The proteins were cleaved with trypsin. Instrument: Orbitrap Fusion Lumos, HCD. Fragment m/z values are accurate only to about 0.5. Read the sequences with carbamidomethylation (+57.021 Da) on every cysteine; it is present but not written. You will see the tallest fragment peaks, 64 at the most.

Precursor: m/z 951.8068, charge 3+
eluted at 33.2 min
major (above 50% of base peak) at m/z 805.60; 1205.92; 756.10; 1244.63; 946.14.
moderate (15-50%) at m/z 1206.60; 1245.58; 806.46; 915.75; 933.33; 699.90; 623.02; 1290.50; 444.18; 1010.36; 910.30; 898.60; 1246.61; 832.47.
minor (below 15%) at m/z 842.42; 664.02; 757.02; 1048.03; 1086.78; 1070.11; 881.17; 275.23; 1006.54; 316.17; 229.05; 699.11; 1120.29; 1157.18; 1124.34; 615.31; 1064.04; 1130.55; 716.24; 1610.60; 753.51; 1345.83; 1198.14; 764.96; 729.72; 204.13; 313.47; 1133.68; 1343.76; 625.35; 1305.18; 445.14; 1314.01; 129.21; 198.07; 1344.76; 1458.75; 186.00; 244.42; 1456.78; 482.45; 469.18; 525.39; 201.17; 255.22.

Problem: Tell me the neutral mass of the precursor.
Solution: That works out to 2852.399 Da: (m/z − 1.00728) × 3.

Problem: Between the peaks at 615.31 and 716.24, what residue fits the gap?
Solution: The peaks are 100.93 apart, matching threonine (T) with residue mass 101.05.

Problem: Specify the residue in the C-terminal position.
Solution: Lysine (K).

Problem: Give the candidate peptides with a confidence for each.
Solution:
- MPSKPGEDFEHAALVPDTSKTPQDKK - 99%

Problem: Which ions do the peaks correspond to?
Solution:
| m/z | ion |
|---|---|
| 805.60 | b(15)++ |
| 1205.92 | y(22)++ |
| 756.10 | b(14)++ |
| 1244.63 | y(11) |
| 946.14 | precursor-H2O+++ |
| 1245.58 | y(11) isotope |
| 933.33 | y(17)++ |
| 623.02 | y(11)++ |
| 1290.50 | b(24)++ |
| 444.18 | b(4) |
| 842.42 | b(8) |
| 664.02 | b(12)++ |
| 275.23 | y(2) |
| 1006.54 | y(18)++ |
| 316.17 | b(3) |
| 229.05 | b(2) |
| 1157.18 | y(21)++ |
| 615.31 | y(5) |
| 1064.04 | y(19)++ |
| 1130.55 | y(10)-NH3 |
| 716.24 | y(6) |
| 1343.76 | y(12) |
| 445.14 | b(4) isotope |
| 1344.76 | y(12) isotope |
| 1456.78 | y(13) |
| 201.17 | a(2) |

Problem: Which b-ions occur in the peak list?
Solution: b2, b3, b4, b8, b12, b14, b15 and b24.

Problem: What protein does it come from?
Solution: Microtubule-associated protein 2 (Map2, P20357), residues 184 to 209.

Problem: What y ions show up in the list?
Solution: y2, y5, y6, y11, y12, y13, y17, y18, y19, y21 and y22.